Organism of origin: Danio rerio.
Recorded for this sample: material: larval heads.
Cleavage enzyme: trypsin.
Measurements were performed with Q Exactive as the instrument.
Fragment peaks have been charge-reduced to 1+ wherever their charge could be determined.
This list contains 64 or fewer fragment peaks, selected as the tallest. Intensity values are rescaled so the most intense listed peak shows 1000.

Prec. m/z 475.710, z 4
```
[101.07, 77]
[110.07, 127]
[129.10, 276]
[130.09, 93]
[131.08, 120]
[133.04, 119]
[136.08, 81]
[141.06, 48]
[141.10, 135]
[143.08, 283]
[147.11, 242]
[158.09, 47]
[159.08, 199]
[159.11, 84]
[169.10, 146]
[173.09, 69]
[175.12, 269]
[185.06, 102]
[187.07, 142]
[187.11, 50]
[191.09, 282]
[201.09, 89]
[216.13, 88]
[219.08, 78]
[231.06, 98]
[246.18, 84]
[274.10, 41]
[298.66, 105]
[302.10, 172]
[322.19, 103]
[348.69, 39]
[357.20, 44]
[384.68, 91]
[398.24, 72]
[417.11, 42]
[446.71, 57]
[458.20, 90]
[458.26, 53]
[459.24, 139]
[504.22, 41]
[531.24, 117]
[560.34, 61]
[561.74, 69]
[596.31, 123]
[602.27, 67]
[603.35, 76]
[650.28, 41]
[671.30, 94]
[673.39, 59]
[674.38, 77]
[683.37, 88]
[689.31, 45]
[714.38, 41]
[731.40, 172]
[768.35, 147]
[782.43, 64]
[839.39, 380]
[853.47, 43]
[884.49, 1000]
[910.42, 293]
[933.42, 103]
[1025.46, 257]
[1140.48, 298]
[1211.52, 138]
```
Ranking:
1. SKAEDASADDAAGDHHFR 0.99
PTMs: none
Formula: C77H114N26O31
Calculated monoisotopic mass: 1898.8143 Da
Bonds covered: 13 of 17
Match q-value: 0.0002
Source protein: SERPINE1 mRNA-binding protein 1 isoform X1 (serbp1a, F1Q5Q3)
Organism: Danio rerio
Residues the ladder does not order: S1-K2, A3-D5, G13-D14
Identified fragments: y1 = 175.12; y2 = 322.19; y3 = 459.24; y4 = 596.31; y4++ = 298.66; y6 = 768.35; y6++ = 384.68; y7 = 839.39; y8 = 910.42; y9 = 1025.46; y10 = 1140.48; y11 = 1211.52; b2 = 216.13; b5 = 531.24; b6 = 602.27; b7 = 689.31; y1-NH3 = 158.09; y8-H2O++ = 446.71; y9-H2O++ = 504.22; y10-H2O++ = 561.74; b7-H2O = 671.30; int(DAS) = 274.10; int(ADD) = 302.10; H immonium = 110.07